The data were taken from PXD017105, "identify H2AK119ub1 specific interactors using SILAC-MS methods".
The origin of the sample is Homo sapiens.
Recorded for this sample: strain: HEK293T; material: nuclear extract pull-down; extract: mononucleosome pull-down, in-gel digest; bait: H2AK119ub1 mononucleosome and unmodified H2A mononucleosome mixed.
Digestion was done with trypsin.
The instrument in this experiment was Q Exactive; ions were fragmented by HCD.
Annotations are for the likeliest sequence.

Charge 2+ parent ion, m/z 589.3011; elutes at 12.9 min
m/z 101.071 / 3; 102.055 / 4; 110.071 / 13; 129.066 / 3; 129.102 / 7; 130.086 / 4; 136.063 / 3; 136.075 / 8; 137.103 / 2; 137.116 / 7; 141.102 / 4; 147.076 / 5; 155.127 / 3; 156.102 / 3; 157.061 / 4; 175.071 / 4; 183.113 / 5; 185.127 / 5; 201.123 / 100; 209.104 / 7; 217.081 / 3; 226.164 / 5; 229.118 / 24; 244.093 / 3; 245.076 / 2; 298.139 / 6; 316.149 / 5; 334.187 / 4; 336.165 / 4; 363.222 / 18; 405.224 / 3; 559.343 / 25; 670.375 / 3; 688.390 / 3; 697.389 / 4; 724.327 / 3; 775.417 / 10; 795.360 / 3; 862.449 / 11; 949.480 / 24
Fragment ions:
102.055 → imm E
110.071 → imm H
137.116 → y1-H2O
147.076 → int(SS-CO)
155.127 → y1
157.061 → int(SS-H2O)
175.071 → int(SS)
201.123 → a2
209.104 → int(HA)
217.081 → int(SE)
226.164 → y2
229.118 → b2
298.139 → b3-H2O
316.149 → b3
334.187 → int(PVH)
363.222 → y3
405.224 → int(PVHA)
559.343 → y5
670.375 → y6-H2O
688.390 → y6
775.417 → y7
862.449 → y8
949.480 → y9
Rank 1: DLSSSEPVHAK[+8.0142] (99%)
Elemental formula: C43[13C]6H80N12[15N]2O19 | Monoisotopic mass: 1176.5866 Da | Matched intensity: 82% | Protein's organism: Homo sapiens | Observed mass: 1176.588 Da